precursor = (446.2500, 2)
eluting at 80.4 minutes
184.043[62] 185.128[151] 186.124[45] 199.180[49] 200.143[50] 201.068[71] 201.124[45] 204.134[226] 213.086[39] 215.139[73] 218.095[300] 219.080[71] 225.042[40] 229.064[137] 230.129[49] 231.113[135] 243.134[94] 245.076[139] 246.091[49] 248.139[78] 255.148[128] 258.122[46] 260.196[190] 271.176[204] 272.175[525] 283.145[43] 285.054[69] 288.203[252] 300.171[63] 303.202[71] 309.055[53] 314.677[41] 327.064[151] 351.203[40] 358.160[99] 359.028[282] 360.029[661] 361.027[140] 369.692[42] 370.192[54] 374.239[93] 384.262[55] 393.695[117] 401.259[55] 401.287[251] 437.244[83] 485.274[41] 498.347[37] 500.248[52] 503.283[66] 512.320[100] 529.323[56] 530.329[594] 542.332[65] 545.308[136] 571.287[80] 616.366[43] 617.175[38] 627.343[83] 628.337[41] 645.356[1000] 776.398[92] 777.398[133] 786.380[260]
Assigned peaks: {"204.13": "y(2) +GK", "303.20": "y(3) +V", "374.24": "y(4) +A", "503.28": "y(5) +E", "616.37": "y(6) +L", "186.12": "y(2)-H2O", "485.27": "y(5)-H2O", "300.17": "y(6)-NH3^2+", "258.12": "b(2)-H2O", "500.25": "b(4)-H2O", "571.29": "b(5)-H2O", "248.14": "a(2)", "437.24": "p-H2O^2+"}
Top candidate: QFLEAVGK
Assignment confidence: probable, 90%
Modified residues: none | Formula: C41H66N10O12
Further peaks fit a co-eluting peptide: NMDEILR, 2+, precursor 445.72. Ions: b(2) 246.09, y(2) 288.20, y(3) 401.29, y(4) 530.33, y(5) 645.36, y(6) 776.40

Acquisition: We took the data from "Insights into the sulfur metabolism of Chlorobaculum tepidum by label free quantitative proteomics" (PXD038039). Taxon: Chlorobaculum tepidum TLS. Recorded for this sample: material: whole cell lysate; time: 20 hours post incubation. Enzyme: trypsin. Precursors were fragmented using HCD.